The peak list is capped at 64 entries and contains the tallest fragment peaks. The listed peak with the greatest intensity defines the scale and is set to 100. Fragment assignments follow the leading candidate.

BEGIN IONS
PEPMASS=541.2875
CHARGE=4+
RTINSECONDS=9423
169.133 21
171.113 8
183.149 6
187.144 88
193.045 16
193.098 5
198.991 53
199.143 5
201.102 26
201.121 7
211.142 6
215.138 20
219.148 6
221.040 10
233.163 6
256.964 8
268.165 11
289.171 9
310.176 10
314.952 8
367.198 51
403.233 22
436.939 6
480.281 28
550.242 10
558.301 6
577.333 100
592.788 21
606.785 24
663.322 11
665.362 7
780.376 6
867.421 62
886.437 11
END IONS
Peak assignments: y2 (310.176), y3 (367.198), y4 (480.281), y5 (577.333), y5 2+ (289.171), b2 (221.040), b10 2+ (550.242), b11 2+ (606.785), b12 2+ (663.322), a2 (193.045), int PLG (268.165)
Possible identities:
1) AC[Methylthio]LSYLAHHGIIFLPLGYK [probable]
Modifications: methylthio (MMTS) blocking on C2; Elemental formula: C103H156N24O23S2; Theoretical neutral mass: 2161.1217 Da; Share of listed intensity explained: 40%; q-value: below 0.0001; Protein match: Flavoprotein-like protein YCP4 (YCP4, P25349); Protein's organism: Saccharomyces cerevisiae; Stretches of unproven order: A1-C2, L3-G10, F13-L14, Y18-K19

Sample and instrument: The sample material stems from Saccharomyces cerevisiae. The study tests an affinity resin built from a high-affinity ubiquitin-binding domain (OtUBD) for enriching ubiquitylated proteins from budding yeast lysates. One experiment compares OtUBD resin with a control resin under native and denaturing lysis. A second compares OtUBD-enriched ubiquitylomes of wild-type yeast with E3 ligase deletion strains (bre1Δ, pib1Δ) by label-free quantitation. Proteolysis: trypsin. The instrument was Q Exactive.